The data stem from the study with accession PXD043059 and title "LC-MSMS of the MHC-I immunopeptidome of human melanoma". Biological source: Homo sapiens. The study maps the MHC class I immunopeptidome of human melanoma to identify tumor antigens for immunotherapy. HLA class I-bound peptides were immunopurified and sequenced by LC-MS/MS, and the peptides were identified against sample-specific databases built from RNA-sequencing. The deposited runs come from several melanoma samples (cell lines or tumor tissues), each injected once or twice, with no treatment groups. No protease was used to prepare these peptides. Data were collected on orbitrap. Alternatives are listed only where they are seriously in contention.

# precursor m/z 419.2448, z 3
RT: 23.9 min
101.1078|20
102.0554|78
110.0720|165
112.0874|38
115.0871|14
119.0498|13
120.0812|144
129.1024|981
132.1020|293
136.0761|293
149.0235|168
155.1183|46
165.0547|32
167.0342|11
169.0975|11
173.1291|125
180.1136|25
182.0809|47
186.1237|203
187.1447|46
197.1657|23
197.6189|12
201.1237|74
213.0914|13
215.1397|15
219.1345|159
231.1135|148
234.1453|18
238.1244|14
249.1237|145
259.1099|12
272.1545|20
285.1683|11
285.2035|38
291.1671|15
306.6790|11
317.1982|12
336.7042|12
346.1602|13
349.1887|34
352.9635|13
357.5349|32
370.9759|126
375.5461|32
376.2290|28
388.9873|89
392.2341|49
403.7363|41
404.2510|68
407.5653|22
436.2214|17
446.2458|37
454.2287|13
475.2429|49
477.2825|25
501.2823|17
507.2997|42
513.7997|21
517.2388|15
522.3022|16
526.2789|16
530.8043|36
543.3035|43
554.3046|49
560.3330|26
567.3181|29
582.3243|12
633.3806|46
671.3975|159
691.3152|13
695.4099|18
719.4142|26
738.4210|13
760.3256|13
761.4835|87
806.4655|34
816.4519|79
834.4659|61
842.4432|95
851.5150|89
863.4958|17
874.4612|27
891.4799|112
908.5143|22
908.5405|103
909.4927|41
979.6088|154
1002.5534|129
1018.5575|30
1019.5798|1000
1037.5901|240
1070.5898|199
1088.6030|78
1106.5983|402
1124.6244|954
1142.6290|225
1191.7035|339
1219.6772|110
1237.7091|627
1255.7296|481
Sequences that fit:
* EFKRKYGKSL (high)
Precursor mass error: +3.3 ppm
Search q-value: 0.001
Identified fragments: Imm-K 101.1078, a1+ 102.0554, Imm-R-NH3 112.0874, Imm-F 120.0812, y1+ 132.1020, Imm-Y 136.0761, GK internal 186.1237, y2-H2O+ 201.1237, y2+ 219.1345, a2+ 249.1237, b2-H2O+ 259.1099, b4-H2O++ 272.1545, KR internal 285.2035, KYG internal 349.1887, y9+++ 376.2290, y4+ 404.2510, YGKS internal 436.2214, b7-H2O++ 446.2458, KYGK internal 477.2825, b4-H2O+ 543.3035, b9-NH3++ 554.3046, y5+ 567.3181, b5-H2O+ 671.3975, y6+ 695.4099, b6-H2O+ 834.4659, y7+ 851.5150, b7-H2O+ 891.4799, b7+ 909.4927, y8+ 979.6088, b8-H2O+ 1019.5798, b8+ 1037.5901, b9+ 1124.6244